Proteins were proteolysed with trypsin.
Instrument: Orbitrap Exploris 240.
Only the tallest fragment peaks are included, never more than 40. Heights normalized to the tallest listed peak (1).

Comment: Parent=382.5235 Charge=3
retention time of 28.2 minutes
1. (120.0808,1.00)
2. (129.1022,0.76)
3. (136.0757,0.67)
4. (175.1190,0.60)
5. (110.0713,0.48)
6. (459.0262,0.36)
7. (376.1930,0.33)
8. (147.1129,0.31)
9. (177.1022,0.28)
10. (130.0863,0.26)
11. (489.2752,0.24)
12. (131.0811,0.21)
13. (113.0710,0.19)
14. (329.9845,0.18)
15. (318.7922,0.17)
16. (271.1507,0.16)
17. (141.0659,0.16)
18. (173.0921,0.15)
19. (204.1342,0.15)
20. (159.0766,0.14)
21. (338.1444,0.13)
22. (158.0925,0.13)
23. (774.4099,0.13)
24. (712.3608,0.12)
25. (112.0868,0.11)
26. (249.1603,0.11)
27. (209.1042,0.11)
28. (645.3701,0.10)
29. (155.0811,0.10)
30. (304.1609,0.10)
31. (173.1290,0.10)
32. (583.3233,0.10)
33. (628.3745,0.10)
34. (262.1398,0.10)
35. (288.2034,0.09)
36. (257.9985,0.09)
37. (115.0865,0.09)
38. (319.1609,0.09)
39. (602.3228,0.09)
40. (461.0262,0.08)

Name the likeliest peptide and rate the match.
GTAGFEAHIDK (0.99)

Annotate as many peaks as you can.
110.0713 is immonium H, 120.0808 is immonium F, 129.1022 is y1-H2O, 130.0863 is y1-NH3, 131.0811 is a2, 141.0659 is b2-H2O, 147.1129 is y1, 159.0766 is b2, 262.1398 is y2, 338.1444 is int. EAH, 583.3233 is y5, 712.3608 is y6

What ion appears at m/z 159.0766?
At m/z 159.0766: b2, corresponding to the first 2 residues (GT), charge 1+.

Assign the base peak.
Ion immonium F is the peak at m/z 120.0808: the immonium ion of phenylalanine.

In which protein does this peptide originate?
Glutamate decarboxylase 2 (GAD2, G1TDS5), residues 463 to 473.